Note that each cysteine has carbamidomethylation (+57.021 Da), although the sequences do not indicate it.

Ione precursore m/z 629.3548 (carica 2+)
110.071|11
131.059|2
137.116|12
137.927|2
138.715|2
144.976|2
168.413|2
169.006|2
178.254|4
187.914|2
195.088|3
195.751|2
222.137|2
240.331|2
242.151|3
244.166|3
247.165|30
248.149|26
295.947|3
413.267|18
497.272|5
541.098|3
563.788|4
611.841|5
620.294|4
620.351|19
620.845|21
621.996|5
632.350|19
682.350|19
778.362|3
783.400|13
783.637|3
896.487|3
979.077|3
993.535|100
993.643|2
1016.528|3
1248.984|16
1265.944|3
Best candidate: QK(+8)PITPETAEK(+8), probability 80%
Measured neutral mass: 1256.695 Da
Fragment ions:
110.071|11 (n/a)
131.059|2 (n/a)
137.116|12 (y1-H2O)
137.927|2 (n/a)
138.715|2 (n/a)
144.976|2 (n/a)
168.413|2 (n/a)
169.006|2 (n/a)
178.254|4 (n/a)
187.914|2 (n/a)
195.088|3 (n/a)
195.751|2 (n/a)
222.137|2 (n/a)
240.331|2 (n/a)
242.151|3 (n/a)
244.166|3 (n/a)
247.165|30 (b2-H2O)
248.149|26 (b2-NH3)
295.947|3 (n/a)
413.267|18 (n/a)
497.272|5 (y9^2)
541.098|3 (n/a)
563.788|4 (n/a)
611.841|5 (n/a)
620.294|4 (n/a)
620.351|19 (precursor-H2O^2)
620.845|21 (precursor-NH3^2)
621.996|5 (n/a)
632.350|19 (n/a)
682.350|19 (y6)
778.362|3 (n/a)
783.400|13 (y7)
783.637|3 (n/a)
896.487|3 (y8)
979.077|3 (n/a)
993.535|100 (y9)
993.643|2 (n/a)
1016.528|3 (n/a)
1248.984|16 (n/a)
1265.944|3 (n/a)

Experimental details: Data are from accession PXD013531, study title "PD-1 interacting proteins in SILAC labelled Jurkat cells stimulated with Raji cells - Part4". The analysed material came from Homo sapiens. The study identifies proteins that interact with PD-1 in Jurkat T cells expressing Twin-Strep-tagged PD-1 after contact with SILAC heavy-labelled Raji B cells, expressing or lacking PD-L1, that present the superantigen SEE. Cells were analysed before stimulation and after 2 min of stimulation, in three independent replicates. The sample: strain: Jurkat T cells with heavy-labelled Raji B cells; material: PD-1-OST affinity-purified complexes from cell lysate; extract: Strep-Tactin affinity purification. Digestion was done with trypsin. What were the spectra measured on? Orbitrap Fusion Lumos. Fragments with a clear isotope pattern were recalculated as singly charged ions.